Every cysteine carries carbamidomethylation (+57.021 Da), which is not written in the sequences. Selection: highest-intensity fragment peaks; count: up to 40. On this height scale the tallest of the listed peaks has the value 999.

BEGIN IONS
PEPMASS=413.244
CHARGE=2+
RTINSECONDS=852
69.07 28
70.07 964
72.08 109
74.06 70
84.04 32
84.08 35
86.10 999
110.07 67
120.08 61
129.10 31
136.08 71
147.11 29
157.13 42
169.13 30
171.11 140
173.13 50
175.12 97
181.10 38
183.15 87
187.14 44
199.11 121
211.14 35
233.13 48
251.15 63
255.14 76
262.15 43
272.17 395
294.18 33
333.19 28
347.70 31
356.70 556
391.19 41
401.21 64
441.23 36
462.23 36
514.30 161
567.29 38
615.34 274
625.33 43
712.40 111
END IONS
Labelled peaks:
- y(1) +R, 175.12
- y(2) +P, 272.17
- y(3) +E, 401.21
- y(4) +I, 514.30
- y(5) +T, 615.34
- y(6) +P, 712.40
- y(6)^2, 356.70
- b(2) +IP, 211.14
- y(2)-NH3, 255.14
- y(6)-H2O^2, 347.70
- b(3)-H2O, 294.18
- a(2), 183.15
- int PT-CO, 171.11
- int PT-H2O, 181.10
- int PT, 199.11
- int PTIE, 441.23
- immonium P, 70.07
- immonium T, 74.06
- immonium E-H2O, 84.04
- immonium L/I, 86.10
Top candidate: IPTIEPR
How sure: 99%
Runners-up: none close
Modifications: none
Monoisotopic mass: 824.4756 Da
Bond coverage: 6 of 6
Species: Acetivibrio thermocellus
Observed mass: 824.473 Da
Order not shown by the fragments: none

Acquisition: Experimental condition: organism: SEM1b microbial consortium (Ruminiclostridium thermocellum, Coprothermobacter proteolyticus, Methanothermobacter thermautotrophicus and others); material: cells from culture; medium: spruce cellulose medium; time: 18 h. The protein sample was treated with trypsin for digestion. Mass spectrometer Q Exactive, fragmentation HCD.